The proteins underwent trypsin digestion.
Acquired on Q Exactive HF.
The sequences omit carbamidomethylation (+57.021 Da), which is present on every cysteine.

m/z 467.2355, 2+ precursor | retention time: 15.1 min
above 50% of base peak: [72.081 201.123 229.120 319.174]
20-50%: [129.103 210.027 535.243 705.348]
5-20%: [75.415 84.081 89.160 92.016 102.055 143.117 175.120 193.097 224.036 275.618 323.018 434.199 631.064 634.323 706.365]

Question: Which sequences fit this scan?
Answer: VEAVTDGSR
Reliability: secure

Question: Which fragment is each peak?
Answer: 175.120 is y1, 319.174 is y3, 434.199 is y4, 535.243 is y5, 634.323 is y6, 705.348 is y7, 229.120 is b2, 201.123 is a2, 72.081 is immonium V, 102.055 is immonium E

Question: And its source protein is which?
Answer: Tryptophan synthase beta chain (trpB, Q97P32), residues 160 to 168.